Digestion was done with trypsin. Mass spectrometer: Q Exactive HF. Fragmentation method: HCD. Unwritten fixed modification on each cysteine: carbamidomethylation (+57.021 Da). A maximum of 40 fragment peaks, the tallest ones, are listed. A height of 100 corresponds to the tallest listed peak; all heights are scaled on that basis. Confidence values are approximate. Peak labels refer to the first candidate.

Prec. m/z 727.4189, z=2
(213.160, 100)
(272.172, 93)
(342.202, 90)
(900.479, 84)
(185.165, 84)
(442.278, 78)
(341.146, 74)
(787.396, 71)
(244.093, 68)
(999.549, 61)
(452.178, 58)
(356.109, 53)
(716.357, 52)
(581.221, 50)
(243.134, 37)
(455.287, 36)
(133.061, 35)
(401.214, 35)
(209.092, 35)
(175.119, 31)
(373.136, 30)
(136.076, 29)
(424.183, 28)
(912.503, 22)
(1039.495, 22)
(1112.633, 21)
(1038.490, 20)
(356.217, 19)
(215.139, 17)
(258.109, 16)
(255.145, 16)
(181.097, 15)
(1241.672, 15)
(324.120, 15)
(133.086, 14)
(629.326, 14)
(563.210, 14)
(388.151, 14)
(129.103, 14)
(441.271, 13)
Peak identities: y1 +R (175.119); y2 +P (272.172); y3 +E (401.214); y5 +LD (629.326); y6 +S (716.357); y7 +A (787.396); y8 +L (900.479); y9 +V (999.549); y10 +I (1112.633); y11 +E (1241.672); b2 +VL (213.160); b3 +E (342.202); b4 +I (455.287); y2-NH3 (255.145); a2 (185.165); internal-LE-CO (215.139); internal-LE (243.134); internal-LEI (356.217)
Potential peptides:
1. VLEIVLASLDEPR 0.99
Modified residues: none
Calculated mass: 1452.8188 Da
Intensity explained: 55%
Bond coverage: 10 of 12
Measured neutral mass: 1452.823 Da